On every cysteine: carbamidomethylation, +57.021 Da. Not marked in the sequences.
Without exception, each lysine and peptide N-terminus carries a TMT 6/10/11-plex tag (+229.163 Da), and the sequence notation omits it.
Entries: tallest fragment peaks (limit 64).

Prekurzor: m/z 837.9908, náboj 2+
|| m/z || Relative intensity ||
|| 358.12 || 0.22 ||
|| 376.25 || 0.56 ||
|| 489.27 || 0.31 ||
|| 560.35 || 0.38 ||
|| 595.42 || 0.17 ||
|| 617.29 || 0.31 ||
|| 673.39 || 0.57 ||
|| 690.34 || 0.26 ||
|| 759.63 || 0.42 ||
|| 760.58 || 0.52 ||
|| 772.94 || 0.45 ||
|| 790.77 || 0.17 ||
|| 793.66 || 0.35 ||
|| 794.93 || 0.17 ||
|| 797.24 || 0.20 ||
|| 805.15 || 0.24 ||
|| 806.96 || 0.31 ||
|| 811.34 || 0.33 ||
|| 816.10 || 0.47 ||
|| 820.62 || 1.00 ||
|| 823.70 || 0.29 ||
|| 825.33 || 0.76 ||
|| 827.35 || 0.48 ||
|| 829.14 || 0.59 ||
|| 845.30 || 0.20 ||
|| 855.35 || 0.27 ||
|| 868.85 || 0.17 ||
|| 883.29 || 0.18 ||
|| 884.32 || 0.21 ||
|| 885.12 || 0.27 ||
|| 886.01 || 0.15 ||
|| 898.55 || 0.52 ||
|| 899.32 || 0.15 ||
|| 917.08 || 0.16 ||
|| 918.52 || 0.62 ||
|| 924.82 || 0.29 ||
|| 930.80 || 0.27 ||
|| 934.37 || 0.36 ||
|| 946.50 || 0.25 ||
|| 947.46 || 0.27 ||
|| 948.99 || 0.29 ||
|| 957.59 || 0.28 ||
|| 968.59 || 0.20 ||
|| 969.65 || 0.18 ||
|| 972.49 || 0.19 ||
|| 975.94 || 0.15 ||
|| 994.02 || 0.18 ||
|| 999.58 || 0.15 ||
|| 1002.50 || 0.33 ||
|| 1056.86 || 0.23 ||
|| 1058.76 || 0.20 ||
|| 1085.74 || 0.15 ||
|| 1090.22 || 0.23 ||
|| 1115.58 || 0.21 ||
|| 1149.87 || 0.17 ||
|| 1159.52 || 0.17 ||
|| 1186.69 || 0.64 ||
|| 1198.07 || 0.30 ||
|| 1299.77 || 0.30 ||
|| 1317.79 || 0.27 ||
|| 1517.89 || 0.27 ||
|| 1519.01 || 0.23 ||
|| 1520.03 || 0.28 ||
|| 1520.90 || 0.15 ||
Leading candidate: QMQTHFLALK
Match confidence: 99%
Elemental formula: C71[13C]8H129N17[15N]2O18S
Calculated monoisotopic mass: 1673.9693 Da
Residues the ladder does not order: A8-L9
Assignments: 358.12: b1; 376.25: y1; 489.27: b2 or y2; 560.35: y3; 617.29: b3; 673.39: y4; 690.34: a4; 820.62: y5; 829.14: parent-H2O++; 855.35: b5; 957.59: y6; 1002.50: b6; 1058.76: y7; 1115.58: b7; 1186.69: y8; 1299.77: b9; 1317.79: y9

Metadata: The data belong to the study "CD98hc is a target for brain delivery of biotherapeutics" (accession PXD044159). The sample derives from Homo sapiens. The sample was digested using trypsin. These are CID spectra acquired on Orbitrap Fusion. Fragment masses are of low resolution, good to about 0.5 m/z.